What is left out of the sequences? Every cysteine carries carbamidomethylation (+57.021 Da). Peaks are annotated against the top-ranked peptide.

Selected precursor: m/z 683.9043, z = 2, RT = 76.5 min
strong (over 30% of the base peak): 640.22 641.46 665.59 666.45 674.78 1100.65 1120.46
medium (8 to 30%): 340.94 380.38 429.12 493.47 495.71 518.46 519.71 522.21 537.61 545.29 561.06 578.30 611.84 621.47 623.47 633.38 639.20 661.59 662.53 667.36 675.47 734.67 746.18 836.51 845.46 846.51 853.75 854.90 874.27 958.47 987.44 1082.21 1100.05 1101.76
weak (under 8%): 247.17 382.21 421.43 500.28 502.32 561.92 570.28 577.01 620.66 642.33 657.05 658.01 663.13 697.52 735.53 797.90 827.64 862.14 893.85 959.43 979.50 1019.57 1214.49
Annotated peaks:
674.78 prec-H2O^2
1120.46 y10
1100.65 b10
621.47 y5
561.06 y10^2
734.67 y6
987.44 b9
380.38 y3
633.38 b6
493.47 y4
1101.76 b10+i
1019.57 y9
735.53 y6+i
247.17 b2
502.32 b5-H2O
Likeliest peptide: FVTGDIIQIINK[Label:13C(6)]
Estimated probability: 0.99
PTMs: a heavy SILAC label on K12 | Precursor mass error: -1.7 ppm | Explained intensity: 33% | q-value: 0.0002 | Taxon: Mus musculus

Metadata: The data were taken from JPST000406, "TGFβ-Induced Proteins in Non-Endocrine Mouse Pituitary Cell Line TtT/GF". This sample is of Mus musculus origin. Sample details: strain: TtT/GF; material: cultured cells; silac mix: vehicle (light) and TGFβ (heavy); fraction: fraction 10. Protein cleavage by trypsin. The spectra were recorded on LTQ Orbitrap. Fragments were measured at unit resolution, so match them within 0.5 m/z.